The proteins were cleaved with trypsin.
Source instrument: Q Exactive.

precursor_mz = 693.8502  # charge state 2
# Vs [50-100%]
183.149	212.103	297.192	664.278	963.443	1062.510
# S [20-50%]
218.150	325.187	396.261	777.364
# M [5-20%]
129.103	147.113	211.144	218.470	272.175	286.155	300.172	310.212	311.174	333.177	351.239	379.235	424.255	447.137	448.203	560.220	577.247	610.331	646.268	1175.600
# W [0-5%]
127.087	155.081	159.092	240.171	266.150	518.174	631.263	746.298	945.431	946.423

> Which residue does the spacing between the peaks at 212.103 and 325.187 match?
The match is leucine or isoleucine (L/I): gap 113.084, residue mass 113.084.

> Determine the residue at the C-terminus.
Lysine (K).

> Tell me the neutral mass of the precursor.
The neutral mass is 1385.686 Da, from (m/z − 1.00728) × 2.

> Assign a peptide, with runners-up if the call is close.
GGPIVWLSEDDAK (prob. 0.99)

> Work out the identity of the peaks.
963.443 (y8), 183.149 (int(PI-CO)), 297.192 (a4), 212.103 (b3), 664.278 (y6), 1062.510 (y9), 325.187 (b4), 777.364 (y7), 396.261 (a5), 218.150 (y2), 211.144 (int(PI)), 424.255 (b5), 448.203 (y4), 333.177 (y3), 577.247 (y5), 286.155 (int(VW)), 310.212 (int(PIV)), 129.103 (y1-H2O), 147.113 (y1), 447.137 (int(SEDD)), 1175.600 (y10), 610.331 (b6), 272.175 (int(WL-CO)), 300.172 (int(WL)), 646.268 (y6-H2O), 560.220 (y5-NH3), 946.423 (y8-NH3), 155.081 (int(GP)), 159.092 (immonium W), 127.087 (int(GP-CO)), 945.431 (y8-H2O)

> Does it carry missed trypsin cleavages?
No missed cleavages.